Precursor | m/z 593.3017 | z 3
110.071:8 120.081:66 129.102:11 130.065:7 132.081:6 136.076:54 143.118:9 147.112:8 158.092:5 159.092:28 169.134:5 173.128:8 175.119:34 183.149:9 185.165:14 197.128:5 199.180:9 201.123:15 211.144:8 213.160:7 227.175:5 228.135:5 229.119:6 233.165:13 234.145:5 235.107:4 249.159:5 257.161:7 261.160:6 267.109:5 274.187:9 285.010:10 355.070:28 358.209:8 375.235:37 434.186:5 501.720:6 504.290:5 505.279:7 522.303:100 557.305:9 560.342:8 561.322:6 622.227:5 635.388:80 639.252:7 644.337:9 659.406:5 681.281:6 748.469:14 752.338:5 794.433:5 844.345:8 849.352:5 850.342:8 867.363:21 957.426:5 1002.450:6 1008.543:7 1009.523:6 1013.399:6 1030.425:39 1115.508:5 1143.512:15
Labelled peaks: 175.119 -> y1 +R, 274.187 -> y2 +V, 375.235 -> y3 +T, 522.303 -> y4 +F, 635.388 -> y5 +L, 748.469 -> y6 +L, 639.252 -> b5, 752.338 -> b6 +L, 867.363 -> b7 +D, 434.186 -> b7^2, 1030.425 -> b8 +Y, 1143.512 -> b9 +L, 158.092 -> y1-NH3, 257.161 -> y2-NH3, 358.209 -> y3-NH3, 504.290 -> y4-H2O, 505.279 -> y4-NH3, 1008.543 -> y8-H2O, 561.322 -> y9-H2O^2, 849.352 -> b7-H2O, 1115.508 -> a9, 173.128 -> int TV-CO, 199.180 -> int LL-CO, 201.123 -> int TV, 227.175 -> int LL, 229.119 -> int LD, 233.165 -> int LF-CO, 261.160 -> int LF, 267.109 -> int EH, 110.071 -> imm(H), 120.081 -> imm(F), 136.076 -> imm(Y), 159.092 -> imm(W)
Rank 1: WGEHELDYLLFTVR
ID confidence: 0.99
Theoretical neutral mass: 1776.8835 Da; Mass error: -0.1 ppm; Backbone bonds with an ion: 9 of 13; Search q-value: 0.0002; Order not fixed by the main ion series: W1-E5

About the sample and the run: The analysed material came from Nicotiana benthamiana. Sample conditions: material: leaf GFP affinity capture eluate; extract: GFP-Trap pull-down, in-gel trypsin digest. Cleaved with trypsin. The data come from Q Exactive.